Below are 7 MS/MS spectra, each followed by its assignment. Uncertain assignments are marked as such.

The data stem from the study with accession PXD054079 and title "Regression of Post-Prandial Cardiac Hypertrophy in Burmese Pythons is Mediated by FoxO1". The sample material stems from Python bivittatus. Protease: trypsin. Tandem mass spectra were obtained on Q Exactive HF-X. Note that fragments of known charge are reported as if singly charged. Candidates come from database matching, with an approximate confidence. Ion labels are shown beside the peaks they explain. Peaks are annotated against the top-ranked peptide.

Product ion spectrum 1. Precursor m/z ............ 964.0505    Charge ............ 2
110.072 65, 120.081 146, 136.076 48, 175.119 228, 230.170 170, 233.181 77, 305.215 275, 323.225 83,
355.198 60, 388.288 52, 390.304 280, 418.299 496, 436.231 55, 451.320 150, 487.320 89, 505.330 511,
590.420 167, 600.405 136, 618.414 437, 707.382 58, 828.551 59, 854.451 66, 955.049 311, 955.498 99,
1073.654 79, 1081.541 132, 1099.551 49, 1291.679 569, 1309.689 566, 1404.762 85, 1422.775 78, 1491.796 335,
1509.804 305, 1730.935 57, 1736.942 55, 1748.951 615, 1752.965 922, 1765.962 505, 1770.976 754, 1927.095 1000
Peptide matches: no peptide assigned

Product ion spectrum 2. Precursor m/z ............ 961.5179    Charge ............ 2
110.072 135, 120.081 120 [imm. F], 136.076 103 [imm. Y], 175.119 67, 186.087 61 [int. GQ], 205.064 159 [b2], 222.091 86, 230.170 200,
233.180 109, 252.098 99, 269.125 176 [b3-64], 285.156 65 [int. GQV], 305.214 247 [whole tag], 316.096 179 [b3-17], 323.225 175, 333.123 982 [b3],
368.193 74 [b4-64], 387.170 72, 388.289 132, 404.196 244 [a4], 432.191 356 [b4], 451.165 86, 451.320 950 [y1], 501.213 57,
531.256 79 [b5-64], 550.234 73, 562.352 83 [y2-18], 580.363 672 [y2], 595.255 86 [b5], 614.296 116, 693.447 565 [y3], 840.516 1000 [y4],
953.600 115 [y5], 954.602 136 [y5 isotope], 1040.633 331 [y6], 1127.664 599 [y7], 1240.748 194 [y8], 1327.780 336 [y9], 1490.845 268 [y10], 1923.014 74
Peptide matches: {"M[Oxidation]GQVYSLSSIFLEK[TMTpro]": "near certain, 99%"}

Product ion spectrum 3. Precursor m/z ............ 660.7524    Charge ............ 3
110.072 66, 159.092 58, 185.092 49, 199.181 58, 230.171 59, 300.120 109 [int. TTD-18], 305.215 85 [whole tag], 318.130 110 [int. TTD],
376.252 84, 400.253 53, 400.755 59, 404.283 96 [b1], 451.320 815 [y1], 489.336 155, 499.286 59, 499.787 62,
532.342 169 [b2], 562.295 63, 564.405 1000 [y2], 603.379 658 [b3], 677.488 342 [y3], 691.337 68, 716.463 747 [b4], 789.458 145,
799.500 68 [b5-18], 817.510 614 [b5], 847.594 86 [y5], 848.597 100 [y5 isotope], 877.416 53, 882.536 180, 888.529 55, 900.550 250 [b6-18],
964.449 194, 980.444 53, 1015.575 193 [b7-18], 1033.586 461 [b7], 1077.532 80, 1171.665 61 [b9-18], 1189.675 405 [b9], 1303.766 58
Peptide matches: {"[TMTpro]-VQALTTDVGLIIK[TMTpro] isolated at M+1": "near certain, 99%"}

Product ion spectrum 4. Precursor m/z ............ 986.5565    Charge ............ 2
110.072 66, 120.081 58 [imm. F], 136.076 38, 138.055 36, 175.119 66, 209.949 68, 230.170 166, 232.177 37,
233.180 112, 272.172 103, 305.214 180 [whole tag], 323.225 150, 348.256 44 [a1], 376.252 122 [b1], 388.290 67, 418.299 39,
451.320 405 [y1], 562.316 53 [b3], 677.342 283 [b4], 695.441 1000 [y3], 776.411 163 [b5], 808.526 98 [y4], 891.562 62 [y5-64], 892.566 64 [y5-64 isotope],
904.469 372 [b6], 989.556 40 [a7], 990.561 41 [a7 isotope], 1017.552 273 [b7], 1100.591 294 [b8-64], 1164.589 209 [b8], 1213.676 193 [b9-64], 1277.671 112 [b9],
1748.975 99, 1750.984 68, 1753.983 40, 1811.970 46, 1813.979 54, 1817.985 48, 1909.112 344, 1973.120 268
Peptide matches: {"[TMTpro]-AGQ[Deamidated]DVQIM[Oxidation]IPFK[TMTpro]": "near certain, 98%"}

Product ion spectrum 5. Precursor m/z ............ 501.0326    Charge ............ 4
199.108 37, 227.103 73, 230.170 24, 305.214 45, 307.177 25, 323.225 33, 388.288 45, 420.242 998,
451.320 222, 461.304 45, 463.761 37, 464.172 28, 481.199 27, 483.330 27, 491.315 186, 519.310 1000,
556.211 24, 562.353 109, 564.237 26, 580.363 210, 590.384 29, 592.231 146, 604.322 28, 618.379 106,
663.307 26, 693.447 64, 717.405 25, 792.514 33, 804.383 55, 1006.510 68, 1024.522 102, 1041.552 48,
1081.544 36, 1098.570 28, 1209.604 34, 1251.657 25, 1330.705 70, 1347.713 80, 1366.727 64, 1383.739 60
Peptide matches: no reliable match

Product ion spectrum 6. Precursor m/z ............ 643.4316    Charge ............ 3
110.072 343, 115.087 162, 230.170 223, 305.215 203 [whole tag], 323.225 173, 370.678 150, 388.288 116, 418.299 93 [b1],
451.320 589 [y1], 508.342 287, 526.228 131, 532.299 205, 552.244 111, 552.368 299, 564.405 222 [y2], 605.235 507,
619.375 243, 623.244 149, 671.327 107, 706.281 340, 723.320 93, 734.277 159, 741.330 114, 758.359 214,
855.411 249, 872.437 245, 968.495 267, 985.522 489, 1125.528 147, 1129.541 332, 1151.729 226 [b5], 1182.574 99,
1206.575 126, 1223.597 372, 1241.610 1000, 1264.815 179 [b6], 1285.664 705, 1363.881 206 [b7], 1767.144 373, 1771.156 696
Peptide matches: {"[TMTpro]-LK[TMTpro]ATEIVLK[TMTpro] isolated at M+1": "very likely, 85%"}

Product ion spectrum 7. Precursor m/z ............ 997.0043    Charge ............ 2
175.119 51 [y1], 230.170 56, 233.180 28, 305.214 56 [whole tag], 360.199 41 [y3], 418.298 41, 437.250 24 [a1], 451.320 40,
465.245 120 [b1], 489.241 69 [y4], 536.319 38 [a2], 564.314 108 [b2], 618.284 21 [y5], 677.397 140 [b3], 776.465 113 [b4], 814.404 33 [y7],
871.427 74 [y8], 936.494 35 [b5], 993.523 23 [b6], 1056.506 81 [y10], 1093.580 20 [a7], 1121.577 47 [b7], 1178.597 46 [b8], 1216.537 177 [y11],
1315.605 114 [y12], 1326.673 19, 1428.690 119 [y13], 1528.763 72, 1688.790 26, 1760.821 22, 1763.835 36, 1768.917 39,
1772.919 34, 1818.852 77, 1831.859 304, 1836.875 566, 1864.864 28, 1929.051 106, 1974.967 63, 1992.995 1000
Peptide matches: {"[TMTpro]-C[Carbamidomethyl]VLVC[Carbamidomethyl]GQGPVEENAR isolated at M+1": "near certain, 99%"}